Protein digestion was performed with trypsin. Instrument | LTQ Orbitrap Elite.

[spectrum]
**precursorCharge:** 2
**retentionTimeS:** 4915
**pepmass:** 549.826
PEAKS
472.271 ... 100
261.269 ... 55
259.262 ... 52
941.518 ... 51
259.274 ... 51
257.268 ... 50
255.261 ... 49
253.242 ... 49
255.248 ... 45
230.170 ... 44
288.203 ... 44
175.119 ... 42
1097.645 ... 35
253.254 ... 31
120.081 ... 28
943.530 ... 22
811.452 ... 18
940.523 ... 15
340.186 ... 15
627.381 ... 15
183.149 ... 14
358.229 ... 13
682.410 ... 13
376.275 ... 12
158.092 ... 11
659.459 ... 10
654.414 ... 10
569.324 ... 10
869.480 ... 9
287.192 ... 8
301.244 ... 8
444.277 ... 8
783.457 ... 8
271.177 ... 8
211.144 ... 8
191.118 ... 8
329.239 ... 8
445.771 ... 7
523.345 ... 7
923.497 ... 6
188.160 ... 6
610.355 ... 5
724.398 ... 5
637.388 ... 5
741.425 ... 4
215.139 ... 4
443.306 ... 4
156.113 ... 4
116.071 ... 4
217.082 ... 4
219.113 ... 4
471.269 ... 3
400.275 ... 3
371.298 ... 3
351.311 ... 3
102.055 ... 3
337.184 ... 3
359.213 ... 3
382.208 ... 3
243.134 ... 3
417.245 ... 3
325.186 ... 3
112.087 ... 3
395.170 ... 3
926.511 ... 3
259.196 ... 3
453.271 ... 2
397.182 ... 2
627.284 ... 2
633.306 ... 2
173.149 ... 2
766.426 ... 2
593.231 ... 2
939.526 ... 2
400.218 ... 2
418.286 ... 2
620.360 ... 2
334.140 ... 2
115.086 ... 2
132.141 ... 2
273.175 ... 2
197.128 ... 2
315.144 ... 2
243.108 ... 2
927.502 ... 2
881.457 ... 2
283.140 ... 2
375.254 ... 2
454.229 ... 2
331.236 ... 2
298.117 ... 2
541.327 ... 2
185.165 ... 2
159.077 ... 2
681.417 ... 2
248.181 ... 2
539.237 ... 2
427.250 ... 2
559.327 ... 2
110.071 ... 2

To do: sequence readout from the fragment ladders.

Given a precursor m/z of 549.826 and a charge of 2+, the neutral mass equals 1097.637 Da.

y ions read from the C-terminal end; the starting point is water plus a proton (19.018):
y1 175.119: +156.101 = R
y2 288.203: +113.084 = L/I
y3 417.245: +129.042 = E
y5 627.381: +210.136 = perhaps L/I + P (order unknown)
y6 741.425: +114.044 = N
Remainder from the last y ion to MH+: 357.22 = perhaps Q, or A + G, after taking off the terminal +229.16 (order unknown)

The b series goes from the N-terminus, and its starting value is a proton (1.007):
b1 287.192: +286.185 = G with the terminal +229.16
b2 358.229: +71.037 = A
b3 472.271: +114.042 = N
b4 569.324: +97.053 = P
b5 682.410: +113.086 = L/I
b6 811.452: +129.042 = E
Last b -> MH+ - H2O (whole peptide): 269.18 = perhaps L/I + R (order unknown)

[TMT6plex]-GANPIEIR matches; calculated mass 1097.640 Da. Telling L from I takes more than these masses.

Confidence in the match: 99%
Peak identities: 102.055 imm(E), 112.087 imm(R-NH3), 158.092 y1-NH3, 175.119 y1, 230.170 intact tag, 259.196 a1, 271.177 y2-NH3, 283.140 internal-ANP, 287.192 b1, 288.203 y2, 325.186 internal-NPI, 340.186 internal-PIE, 358.229 b2, 400.218 y3-NH3, 417.245 y3, 444.277 a3, 453.271 internal-PIEI, 454.229 internal-NPIE, 472.271 b3, 541.327 a4, 569.324 b4, 610.355 y5-NH3, 627.381 y5, 654.414 a5, 682.410 b5, 724.398 y6-NH3, 741.425 y6, 783.457 a6, 811.452 b6